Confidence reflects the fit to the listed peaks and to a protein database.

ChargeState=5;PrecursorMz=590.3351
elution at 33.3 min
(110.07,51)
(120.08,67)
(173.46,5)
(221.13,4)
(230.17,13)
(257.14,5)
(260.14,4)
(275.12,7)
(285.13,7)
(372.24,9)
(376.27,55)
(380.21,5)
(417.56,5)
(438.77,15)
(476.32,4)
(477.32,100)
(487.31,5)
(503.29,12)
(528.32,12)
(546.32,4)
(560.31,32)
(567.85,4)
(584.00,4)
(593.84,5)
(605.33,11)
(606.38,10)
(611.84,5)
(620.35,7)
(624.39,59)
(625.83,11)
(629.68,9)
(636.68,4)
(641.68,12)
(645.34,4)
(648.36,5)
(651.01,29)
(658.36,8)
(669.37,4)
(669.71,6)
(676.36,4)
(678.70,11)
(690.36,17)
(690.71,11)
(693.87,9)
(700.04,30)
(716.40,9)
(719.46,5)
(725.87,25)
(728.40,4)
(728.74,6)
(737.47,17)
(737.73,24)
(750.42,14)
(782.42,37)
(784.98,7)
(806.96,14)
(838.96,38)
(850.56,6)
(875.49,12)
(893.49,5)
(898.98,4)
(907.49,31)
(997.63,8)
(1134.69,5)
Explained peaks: y2 = 477.32; F immonium = 120.08; y3 = 624.39; y1 = 376.27; H immonium = 110.07; b11++ = 838.96; b10++ = 782.42; b6++ = 560.31; b12++ = 907.49; b14+++ = 700.04; b13+++ = 651.01; b9++ = 725.87; b15+++ = 737.73; y4 = 737.47; b8++ = 690.36; b4++ = 438.77; whole tag = 230.17; b5++ = 503.29; b7++ = 625.83; b12+++ = 605.33; y3-H2O = 606.38; b2 = 372.24; y6 = 997.63; internal HF = 285.13; internal HH = 275.12; y11++ = 784.98; y5 = 850.56; internal K[TMT6plex]E = 487.31; internal HF-CO = 257.14; y4-H2O = 719.46; y7 = 1134.69; y14+++ = 648.36; y7++ = 567.85; b12-NH3++ = 898.98
Rank 1: [TMT6plex]-AAM[Oxidation]K[TMT6plex]ENMEALIHHFLLFTK[TMT6plex]
Match confidence: near certain, 99%
Not ruled out: nothing close
Monoisotopic mass: 2946.6432 Da | Backbone bonds with an ion: 16 of 18 | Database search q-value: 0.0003 | From protein: NADH-ubiquinone oxidoreductase 49 kDa subunit-like protein (CTHT_0057080, G0SCG0) | Position in protein: 412-430

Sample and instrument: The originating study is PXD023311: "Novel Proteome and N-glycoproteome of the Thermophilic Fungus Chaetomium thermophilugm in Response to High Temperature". Sample from Thermochaetoides thermophila. Experimental condition: strain: CGMCC 3.17990; material: mycelium; medium: CCM medium; time: 3 days growth; temperature: 30, 50 and 55 °C mixed in one TMT set; fraction: 11. The digest was prepared with trypsin. Recorded with HCD fragmentation (instrument: Q Exactive Plus).